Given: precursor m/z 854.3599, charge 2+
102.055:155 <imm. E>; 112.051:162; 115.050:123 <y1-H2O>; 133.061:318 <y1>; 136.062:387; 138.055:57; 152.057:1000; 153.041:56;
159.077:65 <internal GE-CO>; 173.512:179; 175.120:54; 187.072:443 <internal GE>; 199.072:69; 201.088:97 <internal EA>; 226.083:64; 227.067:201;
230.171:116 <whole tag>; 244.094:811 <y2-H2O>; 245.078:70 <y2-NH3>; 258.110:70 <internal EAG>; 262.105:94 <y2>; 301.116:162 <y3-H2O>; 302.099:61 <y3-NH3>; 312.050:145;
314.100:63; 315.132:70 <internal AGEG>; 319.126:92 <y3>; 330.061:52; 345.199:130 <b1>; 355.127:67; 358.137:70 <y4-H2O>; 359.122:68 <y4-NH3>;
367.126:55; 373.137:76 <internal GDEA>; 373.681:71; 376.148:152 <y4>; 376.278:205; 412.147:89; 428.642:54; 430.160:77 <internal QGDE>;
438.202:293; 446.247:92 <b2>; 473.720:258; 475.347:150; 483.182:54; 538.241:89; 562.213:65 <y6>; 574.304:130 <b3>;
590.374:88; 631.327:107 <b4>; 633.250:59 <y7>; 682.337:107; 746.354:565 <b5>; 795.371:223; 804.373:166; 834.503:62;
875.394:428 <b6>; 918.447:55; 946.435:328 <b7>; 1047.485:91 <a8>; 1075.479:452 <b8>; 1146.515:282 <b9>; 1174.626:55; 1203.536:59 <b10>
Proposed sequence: [+229.1629]-DTQGDEAEAGEGGEN (prob. 99%)
Molecular formula: C63[13C]4H103N18[15N]O33 | Calculated monoisotopic mass: 1706.7070 Da | Precursor mass error: -1.0 ppm | Intensity explained: 56% | Cleavages seen: 14 of 14 | Protein match: 14-3-3 protein zeta/delta (YWHAZ, P63104) | Location: 231-245 | Organism: Homo sapiens | Neutral mass: 1706.705 Da | Residues whose order the peaks leave open: none

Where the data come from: Origin (species): Homo sapiens. Sample conditions: material: pituitary tumour tissue; clinical group: non-functioning pituitary tumour; extract: TiO2 phosphopeptide enrichment; tmt channels: non-invasive/non-recurrent (126), invasive (127, 129), recurrent (130); fraction: bRPLC fraction 5. Digest: trypsin. The fragmentation method was HCD, and the measurements were made on LTQ Orbitrap.